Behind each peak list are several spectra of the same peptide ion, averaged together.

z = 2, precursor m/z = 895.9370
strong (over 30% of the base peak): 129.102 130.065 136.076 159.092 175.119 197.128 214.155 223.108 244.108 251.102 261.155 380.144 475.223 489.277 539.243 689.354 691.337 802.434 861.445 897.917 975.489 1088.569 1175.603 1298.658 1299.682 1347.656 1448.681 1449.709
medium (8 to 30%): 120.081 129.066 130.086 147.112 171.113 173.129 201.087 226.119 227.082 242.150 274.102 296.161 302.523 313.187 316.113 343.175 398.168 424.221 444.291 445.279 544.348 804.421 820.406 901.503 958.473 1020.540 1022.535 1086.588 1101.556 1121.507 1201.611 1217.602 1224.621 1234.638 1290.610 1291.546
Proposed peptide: WGVTGDSLNGLSDSLNR (prob. 99%)
Theoretical neutral mass: 1789.8595 Da
Intensity explained: 30%
Source protein: Pyruvate dehydrogenase [ubiquinone] (poxB, P07003)
Protein's organism: Escherichia coli
Peaks accounted for: 175.119 -> y1; 489.277 -> y4; 691.337 -> y6; 804.421 -> y7; 861.445 -> y8; 975.489 -> y9; 1088.569 -> y10; 1175.603 -> y11; 1347.656 -> y13; 244.108 -> b2; 343.175 -> b3; 274.102 -> internal TGD; 159.092 -> Imm-W

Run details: The origin of the sample is Escherichia coli. Tandem mass spectra were obtained by HCD.